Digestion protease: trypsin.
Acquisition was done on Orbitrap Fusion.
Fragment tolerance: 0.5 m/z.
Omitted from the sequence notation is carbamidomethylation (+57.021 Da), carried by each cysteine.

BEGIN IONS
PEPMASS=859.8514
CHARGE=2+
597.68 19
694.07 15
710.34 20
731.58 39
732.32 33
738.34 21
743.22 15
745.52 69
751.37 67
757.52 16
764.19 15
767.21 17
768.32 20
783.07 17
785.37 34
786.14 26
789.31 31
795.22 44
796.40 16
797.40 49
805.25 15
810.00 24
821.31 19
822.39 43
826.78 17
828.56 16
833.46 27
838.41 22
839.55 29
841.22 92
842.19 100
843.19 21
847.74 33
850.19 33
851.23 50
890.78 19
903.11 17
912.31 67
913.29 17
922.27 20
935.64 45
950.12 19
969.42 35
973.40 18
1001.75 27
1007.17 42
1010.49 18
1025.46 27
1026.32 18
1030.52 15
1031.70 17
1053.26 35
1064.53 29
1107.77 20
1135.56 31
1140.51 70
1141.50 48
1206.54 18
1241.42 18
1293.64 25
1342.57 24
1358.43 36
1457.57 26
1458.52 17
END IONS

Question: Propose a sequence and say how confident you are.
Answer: TCDTTDLDSSFDWR (99%)

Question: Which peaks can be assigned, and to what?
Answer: {"b6": 694.07, "y5": 710.34, "b7-H2O": 789.31, "y6": 797.40, "p-H2O^2": 851.23, "y7": 912.31, "y7 isotope": 913.29, "b8": 922.27, "y8": 1025.46, "y8 isotope": 1026.32, "y9": 1140.51, "y9 isotope": 1141.50, "y10": 1241.42, "y11": 1342.57, "b12": 1358.43, "y12": 1457.57, "y12 isotope": 1458.52}

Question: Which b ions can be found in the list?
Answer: b6, b8 and b12.

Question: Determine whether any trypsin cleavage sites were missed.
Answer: It has none.

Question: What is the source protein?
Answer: Uncharacterized protein (KP509_04G044200, A0A8T2UYS3), residues 134 to 147.